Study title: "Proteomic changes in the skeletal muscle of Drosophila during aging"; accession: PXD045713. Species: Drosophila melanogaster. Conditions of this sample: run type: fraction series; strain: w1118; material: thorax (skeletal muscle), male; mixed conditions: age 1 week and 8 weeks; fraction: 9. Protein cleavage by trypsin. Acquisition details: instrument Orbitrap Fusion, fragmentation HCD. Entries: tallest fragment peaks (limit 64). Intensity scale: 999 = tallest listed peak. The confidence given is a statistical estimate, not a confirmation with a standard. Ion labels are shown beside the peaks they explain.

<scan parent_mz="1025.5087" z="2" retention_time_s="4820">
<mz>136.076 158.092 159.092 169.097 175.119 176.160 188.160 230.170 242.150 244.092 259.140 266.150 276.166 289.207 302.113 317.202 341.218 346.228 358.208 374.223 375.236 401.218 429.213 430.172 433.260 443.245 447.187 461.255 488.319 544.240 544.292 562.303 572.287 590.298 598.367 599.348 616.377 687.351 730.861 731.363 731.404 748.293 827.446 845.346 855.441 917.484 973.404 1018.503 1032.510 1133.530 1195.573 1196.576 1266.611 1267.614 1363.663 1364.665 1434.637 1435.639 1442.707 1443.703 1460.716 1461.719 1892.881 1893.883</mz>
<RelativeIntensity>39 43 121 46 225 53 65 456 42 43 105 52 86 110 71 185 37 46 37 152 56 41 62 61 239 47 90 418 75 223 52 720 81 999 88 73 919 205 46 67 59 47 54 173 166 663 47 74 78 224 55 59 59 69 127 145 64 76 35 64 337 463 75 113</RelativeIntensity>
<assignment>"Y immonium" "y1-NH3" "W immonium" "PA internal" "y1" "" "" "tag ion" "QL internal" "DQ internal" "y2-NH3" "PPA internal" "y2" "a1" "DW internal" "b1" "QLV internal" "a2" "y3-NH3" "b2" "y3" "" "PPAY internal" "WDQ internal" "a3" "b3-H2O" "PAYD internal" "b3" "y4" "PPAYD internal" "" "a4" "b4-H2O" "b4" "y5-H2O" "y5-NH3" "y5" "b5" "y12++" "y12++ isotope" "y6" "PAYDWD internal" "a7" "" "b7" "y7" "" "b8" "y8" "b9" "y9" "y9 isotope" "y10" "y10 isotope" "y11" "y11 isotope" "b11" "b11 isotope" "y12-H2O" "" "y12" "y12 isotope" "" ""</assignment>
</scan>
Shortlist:
1) (tmt)-SGSEPPAYDWDQLVTR [99%]
Mass error: +1.1 ppm
Cleavages seen: 15 of 15
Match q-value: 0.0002
Protein: SD17025p (Dmel\CG7632, Q9VP50)
Species: Drosophila melanogaster
Neutral mass: 2049.003 Da
Order taken from the database: none